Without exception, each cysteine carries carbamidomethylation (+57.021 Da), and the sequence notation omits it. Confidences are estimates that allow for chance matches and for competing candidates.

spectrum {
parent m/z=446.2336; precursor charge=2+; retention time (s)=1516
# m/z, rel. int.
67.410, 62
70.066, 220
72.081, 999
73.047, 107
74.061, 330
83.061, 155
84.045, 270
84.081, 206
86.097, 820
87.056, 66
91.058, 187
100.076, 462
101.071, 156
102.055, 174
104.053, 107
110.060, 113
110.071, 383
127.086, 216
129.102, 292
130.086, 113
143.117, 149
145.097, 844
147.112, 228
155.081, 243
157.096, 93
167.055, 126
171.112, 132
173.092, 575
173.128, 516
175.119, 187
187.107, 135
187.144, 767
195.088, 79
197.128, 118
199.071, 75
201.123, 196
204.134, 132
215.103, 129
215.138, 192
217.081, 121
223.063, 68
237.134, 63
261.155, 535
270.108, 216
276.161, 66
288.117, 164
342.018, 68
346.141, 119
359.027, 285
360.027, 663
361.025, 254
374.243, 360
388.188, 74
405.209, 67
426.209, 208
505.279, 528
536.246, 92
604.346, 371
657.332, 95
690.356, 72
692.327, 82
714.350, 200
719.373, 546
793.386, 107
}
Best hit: ATDVMLGGK (0.99)
Calculated monoisotopic mass: 890.4532 Da
Intensity explained: 51%
Cleavages seen: 6 of 8
Taxon: Toxoplasma gondii
Precursor neutral mass: 890.453 Da
Residues the ladder does not order: A1-T2, M5-L6
Peak identities: 72.081 imm V; 145.097 a2; 86.097 imm L/I; 173.092 b2; 719.373 y7; 261.155 y3; 505.279 y5; 604.346 y6; 74.061 imm T; 129.102 y1-H2O; 155.081 b2-H2O; 147.112 y1; 270.108 b3-H2O; 84.081 imm K-NH3; 288.117 b3; 143.117 int LG-CO; 187.107 y2-NH3; 171.112 int LG; 204.134 y2; 215.103 int DV; 217.081 int TD; 346.141 int DVM; 130.086 y1-NH3; 104.053 imm M; 199.071 int TD-H2O

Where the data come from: The sample comes from Toxoplasma gondii GT1. Digestion: trypsin. The instrument used was Q Exactive Plus.